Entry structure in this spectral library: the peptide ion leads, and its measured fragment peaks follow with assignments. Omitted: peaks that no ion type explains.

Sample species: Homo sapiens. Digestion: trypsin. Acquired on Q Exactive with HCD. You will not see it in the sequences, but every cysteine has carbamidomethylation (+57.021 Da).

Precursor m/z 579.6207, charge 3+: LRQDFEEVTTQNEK
120.081 62 immonium F
129.102 65 y1-18
130.086 31 y1-17
147.113 28 y1
253.166 22 b2-17
258.145 14 y2-18
373.173 15 y3-17
390.199 38 y3
501.235 25 y4-17
513.279 100 b4
518.257 17 y4
619.302 31 y5
660.343 39 b5
720.356 48 y6
761.392 29 a6
789.395 42 b6
890.439 30 a7
918.437 55 b7
Assignment confidence: 99%

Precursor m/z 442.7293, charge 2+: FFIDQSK
84.045 9 immonium Q-17
84.081 16 immonium K-17
86.097 58 immonium L/I
88.040 5 immonium D
101.071 7 immonium Q
120.081 100 immonium F
129.102 20 y1-18
130.087 5 y1-17
147.113 8 y1
216.134 2 y2-18
234.145 5 y2
244.092 1 DQ internal
267.149 9 a2
344.193 2 y3-18
345.177 4 y3-17
477.231 3 y4
590.312 2 y5
Assignment confidence: 95%